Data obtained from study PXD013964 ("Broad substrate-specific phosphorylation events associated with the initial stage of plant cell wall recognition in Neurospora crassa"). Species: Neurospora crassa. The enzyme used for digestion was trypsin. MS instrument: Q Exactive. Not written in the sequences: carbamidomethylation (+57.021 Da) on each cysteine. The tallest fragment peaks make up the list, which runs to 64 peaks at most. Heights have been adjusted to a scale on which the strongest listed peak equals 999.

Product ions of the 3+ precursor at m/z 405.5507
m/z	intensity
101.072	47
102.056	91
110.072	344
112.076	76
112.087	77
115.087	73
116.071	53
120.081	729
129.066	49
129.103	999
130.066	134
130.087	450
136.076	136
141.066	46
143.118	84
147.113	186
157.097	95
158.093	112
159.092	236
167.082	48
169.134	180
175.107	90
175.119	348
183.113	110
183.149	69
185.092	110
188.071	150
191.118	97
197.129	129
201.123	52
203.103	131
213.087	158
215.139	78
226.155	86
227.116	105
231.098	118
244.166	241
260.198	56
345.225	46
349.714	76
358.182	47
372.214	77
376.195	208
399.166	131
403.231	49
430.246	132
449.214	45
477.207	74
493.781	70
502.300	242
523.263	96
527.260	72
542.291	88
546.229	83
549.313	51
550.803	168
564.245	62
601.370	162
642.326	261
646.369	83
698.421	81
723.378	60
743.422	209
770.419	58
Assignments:
- 129.103: y1-H2O
- 130.087: y1-NH3
- 642.326: y5
- 244.166: y2
- 159.092: immonium W
- 147.113: y1
- 430.246: y3
- 399.166: int. PDW
- 203.103: b2
- 185.092: b2-H2O
- 102.056: immonium E
- 175.107: a2
- 226.155: y2-H2O
- 527.260: y4-H2O
- 770.419: y6
Peptide: TTEIKPDWPK
Estimated probability: 99%
Mods: none; Precursor error: -3.3 ppm; Matched intensity: 36%; Cleavages seen: 6 of 9; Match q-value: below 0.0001; Protein match: Heat shock protein STI1 (NCU00714, Q7SET2); Taxon: Neurospora crassa